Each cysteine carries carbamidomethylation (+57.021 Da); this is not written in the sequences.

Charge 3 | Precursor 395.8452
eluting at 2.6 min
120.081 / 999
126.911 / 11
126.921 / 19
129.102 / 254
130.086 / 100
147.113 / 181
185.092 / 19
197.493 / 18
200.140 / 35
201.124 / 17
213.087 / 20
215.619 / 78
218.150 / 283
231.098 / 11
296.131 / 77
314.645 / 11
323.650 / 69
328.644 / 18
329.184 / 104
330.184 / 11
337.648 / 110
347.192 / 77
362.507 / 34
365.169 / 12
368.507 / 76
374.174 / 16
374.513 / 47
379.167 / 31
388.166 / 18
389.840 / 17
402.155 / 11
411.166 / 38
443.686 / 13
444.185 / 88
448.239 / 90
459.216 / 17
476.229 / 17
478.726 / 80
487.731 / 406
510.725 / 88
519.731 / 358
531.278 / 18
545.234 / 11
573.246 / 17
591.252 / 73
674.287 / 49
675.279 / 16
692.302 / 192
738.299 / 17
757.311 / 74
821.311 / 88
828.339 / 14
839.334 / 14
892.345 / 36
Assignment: FGRDDM(ox)TEAK - 99%
Monoisotopic mass: 1184.5132 Da; Precursor mass error: +0.5 ppm; Intensity explained: 82%; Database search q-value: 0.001; Residues the ladder does not order: G2-D4
Ion assignments: 120.08 imm(F); 487.73 y9-CH4SO++; 519.73 y9++; 218.15 y2; 129.10 y1-H2O; 692.30 y6-H2O; 147.11 y1; 329.18 y3-H2O; 130.09 y1-NH3; 448.24 y4; 510.73 y9-H2O++; 444.19 internal GRDD; 215.62 y4-H2O++; 296.13 b5++; 347.19 y3; 591.25 b5; 674.29 b6-CH4SO; 374.51 prec-CH4SO+++; 411.17 b7-H2O++; 200.14 y2-H2O; 213.09 internal TE-H2O; 531.28 y5-CH4SO; 573.25 b5-H2O; 201.12 y2-NH3; 476.23 b4; 389.84 prec-H2O+++; 839.33 b7; 231.10 internal TE

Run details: The protease here was trypsin. Fragmentation was done with HCD.